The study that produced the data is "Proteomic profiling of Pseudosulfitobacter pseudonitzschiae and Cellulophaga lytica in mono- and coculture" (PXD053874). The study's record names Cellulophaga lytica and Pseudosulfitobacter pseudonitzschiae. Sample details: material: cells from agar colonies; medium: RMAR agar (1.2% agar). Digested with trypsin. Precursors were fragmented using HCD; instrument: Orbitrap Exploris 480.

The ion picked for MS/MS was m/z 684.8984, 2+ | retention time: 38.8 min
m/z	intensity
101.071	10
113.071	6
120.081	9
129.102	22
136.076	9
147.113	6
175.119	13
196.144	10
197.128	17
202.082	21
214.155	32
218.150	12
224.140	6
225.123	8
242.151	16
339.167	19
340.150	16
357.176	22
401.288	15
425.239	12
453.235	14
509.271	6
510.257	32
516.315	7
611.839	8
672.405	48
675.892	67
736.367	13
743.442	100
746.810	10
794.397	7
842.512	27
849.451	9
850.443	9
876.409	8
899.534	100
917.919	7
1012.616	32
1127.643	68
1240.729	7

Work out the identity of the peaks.
  175.119 y1 +R
  401.288 y3 +LI
  516.315 y4 +D
  672.405 y6 +GV
  743.442 y7 +A
  842.512 y8 +V
  899.534 y9 +G
  1012.616 y10 +L
  1127.643 y11 +D
  1240.729 y12 +L
  242.151 b2 +QL
  357.176 b3 +D
  224.140 b2-H2O
  225.123 b2-NH3
  339.167 b3-H2O
  340.150 b3-NH3
  453.235 b4-NH3
  509.271 b5-H2O
  510.257 b5-NH3
  101.071 a1
  214.155 a2
  675.892 p-H2O++

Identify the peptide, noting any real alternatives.
QLDLGVAGVDLIR (prob. 99%)

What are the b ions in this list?
b2 and b3.